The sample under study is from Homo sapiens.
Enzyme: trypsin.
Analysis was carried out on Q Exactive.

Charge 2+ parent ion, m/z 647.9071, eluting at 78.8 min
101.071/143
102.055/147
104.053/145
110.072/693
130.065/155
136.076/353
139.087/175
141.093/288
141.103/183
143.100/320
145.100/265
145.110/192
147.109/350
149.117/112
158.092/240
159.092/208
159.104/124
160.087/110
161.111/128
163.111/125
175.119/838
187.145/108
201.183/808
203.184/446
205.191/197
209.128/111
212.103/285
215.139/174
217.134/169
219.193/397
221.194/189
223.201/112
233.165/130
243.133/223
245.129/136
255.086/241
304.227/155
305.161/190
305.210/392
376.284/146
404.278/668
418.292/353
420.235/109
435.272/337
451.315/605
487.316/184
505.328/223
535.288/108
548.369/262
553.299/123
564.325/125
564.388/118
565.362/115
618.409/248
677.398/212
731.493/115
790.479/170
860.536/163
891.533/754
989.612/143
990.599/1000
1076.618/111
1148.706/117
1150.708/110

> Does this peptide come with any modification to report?
Yes: an iTRAQ 8-plex tag on the N-terminus.

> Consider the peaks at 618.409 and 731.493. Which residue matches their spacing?
The residue mass of leucine or isoleucine (L/I) is 113.084, which matches the gap of 113.084.

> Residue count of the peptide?
It has 8 residues.

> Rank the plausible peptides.
[iTRAQ8plex]-VTILELFR
ID confidence: almost certain

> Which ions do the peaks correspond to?
y1: 175.119
y7: 891.533
b1: 404.278
intact tag: 305.210
y3: 435.272
b3: 618.409
y1-NH3: 158.092
b2: 505.328
y5: 677.398
y2-NH3: 305.161
b2-H2O: 487.316
y6: 790.479
b5: 860.536
immonium E: 102.055
a1: 376.284
y4: 564.325
b4: 731.493

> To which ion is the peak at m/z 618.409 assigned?
The ion observed at m/z 618.409 is b3. It represents the first 3 residues (VTI), charge 1+.

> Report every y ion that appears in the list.
y1, y3, y4, y5, y6 and y7.

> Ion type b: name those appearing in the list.
b1, b2, b3, b4 and b5.